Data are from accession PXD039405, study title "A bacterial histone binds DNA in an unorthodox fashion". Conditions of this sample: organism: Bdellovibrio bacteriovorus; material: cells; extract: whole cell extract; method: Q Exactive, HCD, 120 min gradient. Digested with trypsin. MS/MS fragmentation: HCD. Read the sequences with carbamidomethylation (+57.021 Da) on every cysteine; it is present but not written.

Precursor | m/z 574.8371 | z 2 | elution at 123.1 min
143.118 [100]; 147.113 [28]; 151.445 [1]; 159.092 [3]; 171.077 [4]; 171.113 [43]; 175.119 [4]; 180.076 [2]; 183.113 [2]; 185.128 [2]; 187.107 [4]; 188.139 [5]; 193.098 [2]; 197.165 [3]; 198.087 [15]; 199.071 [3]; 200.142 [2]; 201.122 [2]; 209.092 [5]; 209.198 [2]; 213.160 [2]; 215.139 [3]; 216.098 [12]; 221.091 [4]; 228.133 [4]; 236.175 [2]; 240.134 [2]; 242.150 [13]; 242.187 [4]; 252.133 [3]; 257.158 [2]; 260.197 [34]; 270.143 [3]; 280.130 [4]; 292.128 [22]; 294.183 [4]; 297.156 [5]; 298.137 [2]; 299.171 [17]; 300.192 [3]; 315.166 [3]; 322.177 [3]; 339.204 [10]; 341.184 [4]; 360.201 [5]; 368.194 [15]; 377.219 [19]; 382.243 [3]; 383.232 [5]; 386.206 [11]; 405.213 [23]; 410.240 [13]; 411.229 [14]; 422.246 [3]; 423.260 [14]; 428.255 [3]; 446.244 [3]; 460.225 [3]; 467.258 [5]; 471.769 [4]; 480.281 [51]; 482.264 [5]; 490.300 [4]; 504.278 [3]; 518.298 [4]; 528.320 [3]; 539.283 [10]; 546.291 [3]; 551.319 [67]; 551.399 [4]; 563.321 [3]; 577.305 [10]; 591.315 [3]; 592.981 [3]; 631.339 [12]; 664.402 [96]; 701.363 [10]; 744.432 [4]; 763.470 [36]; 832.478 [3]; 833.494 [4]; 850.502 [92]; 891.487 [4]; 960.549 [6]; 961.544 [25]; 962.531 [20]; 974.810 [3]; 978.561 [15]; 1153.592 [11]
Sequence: GLQSVLAGYLK
Match confidence: 99%
Competing matches: none found
Mods: none; Molecular formula: C53H89N13O15; Precursor error: -0.4 ppm; Explained intensity: 71%; Protein: Formimidoylglutamase (B9G79_09985, A0A1Z3N8R8); Taxon: Bdellovibrio bacteriovorus; Measured neutral mass: 1147.660 Da
Annotated peaks:
143.118	a(2)+
147.113	y(1)+
171.113	b(2)+
185.128	int LA
187.107	int SV
193.098	int GY-CO
198.087	int QS-H2O
213.160	int VL
216.098	int QS
221.091	int GY
242.150	int LQ
242.187	y(2)-H2O+
260.197	y(2)+
292.128	int AGY
297.156	int QSV-H2O
299.171	b(3)+
300.192	int SVL
315.166	int QSV
368.194	b(4)-H2O+
382.243	y(7)++
386.206	b(4)+
405.213	int LAGY
423.260	y(3)+
467.258	b(5)-H2O+
480.281	y(4)+
551.319	y(5)+
664.402	y(6)+
763.470	y(7)+
850.502	y(8)+
960.549	y(9)-H2O+
978.561	y(9)+